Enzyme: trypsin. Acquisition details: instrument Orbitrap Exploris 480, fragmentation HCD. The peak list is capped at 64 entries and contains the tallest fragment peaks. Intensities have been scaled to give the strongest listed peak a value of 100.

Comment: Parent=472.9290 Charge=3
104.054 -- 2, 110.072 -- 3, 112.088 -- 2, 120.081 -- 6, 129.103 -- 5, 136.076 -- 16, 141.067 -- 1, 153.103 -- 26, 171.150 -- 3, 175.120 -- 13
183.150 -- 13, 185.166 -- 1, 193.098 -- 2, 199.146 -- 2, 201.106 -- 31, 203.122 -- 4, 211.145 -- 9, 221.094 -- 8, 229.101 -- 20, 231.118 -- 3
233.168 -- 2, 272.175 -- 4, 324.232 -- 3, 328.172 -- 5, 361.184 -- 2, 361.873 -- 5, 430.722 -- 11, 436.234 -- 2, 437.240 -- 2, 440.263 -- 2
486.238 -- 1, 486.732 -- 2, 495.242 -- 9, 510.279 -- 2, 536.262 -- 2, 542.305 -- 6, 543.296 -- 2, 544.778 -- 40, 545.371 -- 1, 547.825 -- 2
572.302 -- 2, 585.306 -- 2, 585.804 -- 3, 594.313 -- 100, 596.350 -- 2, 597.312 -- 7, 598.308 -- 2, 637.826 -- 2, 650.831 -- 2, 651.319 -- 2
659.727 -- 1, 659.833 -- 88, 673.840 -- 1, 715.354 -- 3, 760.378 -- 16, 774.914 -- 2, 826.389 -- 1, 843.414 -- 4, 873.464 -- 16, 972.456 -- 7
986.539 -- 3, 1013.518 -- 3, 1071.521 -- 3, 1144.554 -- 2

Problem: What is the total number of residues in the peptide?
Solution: Its length is 12 residues.

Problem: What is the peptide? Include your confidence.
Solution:
  YGLPIIYSTHPR | confident

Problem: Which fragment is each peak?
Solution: imm H (110.07), imm R-NH3 (112.09), imm Y (136.08), y1 (175.12), a2 (193.10), b2 (221.09), y2 (272.18), y9^3 (361.87), y7^2 (437.24), y4 (510.28), y9^2 (542.31), y5 (597.31), y6 (760.38), y7 (873.46), y8 (986.54)